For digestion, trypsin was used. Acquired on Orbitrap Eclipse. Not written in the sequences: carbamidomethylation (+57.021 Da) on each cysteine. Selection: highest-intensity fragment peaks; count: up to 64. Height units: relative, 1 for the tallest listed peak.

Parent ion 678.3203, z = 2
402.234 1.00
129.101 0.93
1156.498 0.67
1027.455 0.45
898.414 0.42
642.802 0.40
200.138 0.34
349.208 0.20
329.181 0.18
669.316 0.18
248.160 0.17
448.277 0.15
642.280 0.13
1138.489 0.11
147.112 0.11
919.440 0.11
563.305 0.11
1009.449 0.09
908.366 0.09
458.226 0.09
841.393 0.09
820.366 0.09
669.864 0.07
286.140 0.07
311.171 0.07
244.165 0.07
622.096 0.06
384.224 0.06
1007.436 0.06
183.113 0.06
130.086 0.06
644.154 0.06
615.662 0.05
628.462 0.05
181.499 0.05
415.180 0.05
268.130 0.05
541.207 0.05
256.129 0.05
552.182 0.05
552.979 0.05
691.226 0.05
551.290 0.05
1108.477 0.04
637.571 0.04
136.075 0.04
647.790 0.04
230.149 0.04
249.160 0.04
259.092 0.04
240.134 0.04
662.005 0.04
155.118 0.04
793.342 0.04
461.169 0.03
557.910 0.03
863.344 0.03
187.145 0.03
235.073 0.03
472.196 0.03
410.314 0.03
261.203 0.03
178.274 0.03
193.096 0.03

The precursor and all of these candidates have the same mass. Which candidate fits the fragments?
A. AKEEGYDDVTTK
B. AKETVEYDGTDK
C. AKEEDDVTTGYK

A
The number of matched b and y ions is 17 for A, 6 for B and 8 for C.

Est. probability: 99%
Ion assignments: y1-H2O (129.101), y1-NH3 (130.086), Y immonium (136.075), y1 (147.112), b2-NH3 (183.113), b2 (200.138), y2-H2O (230.149), y2 (248.160), internal EE (259.092), b3-H2O (311.171), b3 (329.181), y3 (349.208), y4 (448.277), b4 (458.226), y5 (563.305), y11++ (642.802), prec-H2O++ (669.316), b7 (793.342), y7 (841.393), y8 (898.414), b8 (908.366), b9 (1007.436), y9-H2O (1009.449), y9 (1027.455), b10 (1108.477), y10-H2O (1138.489), y10 (1156.498)